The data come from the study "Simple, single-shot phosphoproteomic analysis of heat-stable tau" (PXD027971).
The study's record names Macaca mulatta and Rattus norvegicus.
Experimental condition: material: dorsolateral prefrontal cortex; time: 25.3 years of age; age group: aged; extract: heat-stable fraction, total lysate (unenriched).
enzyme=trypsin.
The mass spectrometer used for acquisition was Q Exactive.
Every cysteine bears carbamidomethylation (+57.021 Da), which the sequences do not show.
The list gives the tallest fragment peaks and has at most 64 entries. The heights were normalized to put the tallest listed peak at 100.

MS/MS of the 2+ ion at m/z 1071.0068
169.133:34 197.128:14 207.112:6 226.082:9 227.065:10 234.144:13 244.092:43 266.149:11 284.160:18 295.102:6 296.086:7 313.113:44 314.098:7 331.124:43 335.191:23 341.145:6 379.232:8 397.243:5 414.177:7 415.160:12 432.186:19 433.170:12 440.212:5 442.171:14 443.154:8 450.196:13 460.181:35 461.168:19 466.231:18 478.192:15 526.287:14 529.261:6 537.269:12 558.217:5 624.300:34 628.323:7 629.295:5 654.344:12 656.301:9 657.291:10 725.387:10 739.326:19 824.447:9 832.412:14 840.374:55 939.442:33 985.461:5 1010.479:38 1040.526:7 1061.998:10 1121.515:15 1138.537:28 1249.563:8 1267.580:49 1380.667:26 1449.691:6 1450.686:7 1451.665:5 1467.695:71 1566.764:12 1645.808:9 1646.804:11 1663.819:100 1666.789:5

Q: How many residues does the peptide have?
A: 20 residues in total.

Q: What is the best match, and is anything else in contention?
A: QDSFPVSLEQAVTDSAMTSK
How sure: firm
Lower-ranked matches: none close

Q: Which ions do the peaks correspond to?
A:
| m/z | ion |
|---|---|
| 234.144 | y2+ |
| 335.191 | y3+ |
| 466.231 | y4+ |
| 537.269 | y5+ |
| 624.300 | y6+ |
| 739.326 | y7+ |
| 840.374 | y8+ |
| 939.442 | y9+ |
| 1010.479 | y10+ |
| 1138.537 | y11+ |
| 1267.580 | y12+ |
| 1380.667 | y13+ |
| 1467.695 | y14+ |
| 1566.764 | y15+ |
| 1663.819 | y16+ |
| 832.412 | y16++ |
| 244.092 | b2+ |
| 331.124 | b3+ |
| 478.192 | b4+ |
| 1121.515 | y11-NH3+ |
| 1249.563 | y12-H2O+ |
| 1449.691 | y14-H2O+ |
| 1645.808 | y16-H2O+ |
| 226.082 | b2-H2O+ |
| 227.065 | b2-NH3+ |
| 313.113 | b3-H2O+ |
| 314.098 | b3-NH3+ |
| 460.181 | b4-H2O+ |
| 461.168 | b4-NH3+ |
| 558.217 | b5-NH3+ |
| 656.301 | b6-H2O+ |
| 657.291 | b6-NH3+ |
| 985.461 | b9-H2O+ |
| 450.196 | a4+ |
| 1061.998 | prec-H2O++ |
| 169.133 | int. PV-CO |
| 197.128 | int. PV |
| 266.149 | int. PVS-H2O |
| 284.160 | int. PVS |
| 397.243 | int. PVSL |
| 526.287 | int. PVSLE |
| 654.344 | int. PVSLEQ |
| 1450.686 | y14-H2O+ iso1 |
| 1646.804 | y16-H2O+ iso1 |

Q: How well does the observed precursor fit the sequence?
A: The theoretical value, m/z 1071.0070, yields a relative error of -0.2 ppm.

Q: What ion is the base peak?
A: The ion y16+ accounts for m/z 1663.819: the last 16 residues (PVSLEQAVTDSAMTSK), charge 1+.